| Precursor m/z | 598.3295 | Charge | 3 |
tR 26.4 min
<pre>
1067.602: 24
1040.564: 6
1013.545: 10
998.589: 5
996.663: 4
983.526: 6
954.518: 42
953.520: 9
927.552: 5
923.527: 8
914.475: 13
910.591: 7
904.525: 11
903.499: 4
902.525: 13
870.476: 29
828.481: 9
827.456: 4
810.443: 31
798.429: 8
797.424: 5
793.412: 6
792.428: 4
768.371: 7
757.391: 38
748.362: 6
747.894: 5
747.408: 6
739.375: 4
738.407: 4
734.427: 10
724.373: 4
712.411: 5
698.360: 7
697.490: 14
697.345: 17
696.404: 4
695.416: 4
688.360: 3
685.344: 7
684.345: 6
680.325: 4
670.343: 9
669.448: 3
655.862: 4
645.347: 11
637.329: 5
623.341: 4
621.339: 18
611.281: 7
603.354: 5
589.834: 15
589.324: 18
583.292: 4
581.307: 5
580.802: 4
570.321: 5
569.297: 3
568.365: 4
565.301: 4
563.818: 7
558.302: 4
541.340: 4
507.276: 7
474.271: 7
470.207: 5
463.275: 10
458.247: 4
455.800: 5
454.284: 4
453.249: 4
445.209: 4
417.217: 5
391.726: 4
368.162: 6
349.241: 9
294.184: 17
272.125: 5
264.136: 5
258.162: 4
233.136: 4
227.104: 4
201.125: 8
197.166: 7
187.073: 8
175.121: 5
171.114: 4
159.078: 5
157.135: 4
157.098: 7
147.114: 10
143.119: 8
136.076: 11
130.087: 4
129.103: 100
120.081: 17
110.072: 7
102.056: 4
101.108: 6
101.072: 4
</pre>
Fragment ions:
y_1+ +K: 147.114
y_4+ +GHL: 454.284
y_7+ +STD: 757.391
y_8+ +L: 870.476
b_7+: 810.443
b_8+ +L: 923.527
y_1-H2O+: 129.103
y_1-NH3+: 130.087
y_7-H2O+: 739.375
b_5-H2O+: 565.301
b_6-NH3+: 680.325
b_7-H2O+: 792.428
b_7-NH3+: 793.412
a_2+: 201.125
K immonium: 101.108
E immonium: 102.056
H immonium: 110.072
Suggested sequence: DLKPENLLLSTDGHLK
Certainty: fairly high, 90%
Modified residues: none
Molecular formula: C79H133N21O26
Intensity explained: 31%
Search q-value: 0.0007
Source protein: non-specific serine/threonine protein kinase (DEACI_2354, A0A8S0XXF4)
Position in protein: 136-151
Observed mass: 1791.967 Da
Residues the ladder does not order: D1-L7, S10-D12, G13-L15
Probable second peptide in the scan: QYGLIFAGAQK/2 at m/z 598.33, with y_5+ 474.271, y_6+ 621.339, y_7+ 734.427, y_10+ 1067.602

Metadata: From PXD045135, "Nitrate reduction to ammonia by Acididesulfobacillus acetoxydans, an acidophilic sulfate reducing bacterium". Sample: Acididesulfobacillus acetoxydans. Digestion protease: trypsin. Mass spectrometer Orbitrap Exploris 480, fragmentation HCD.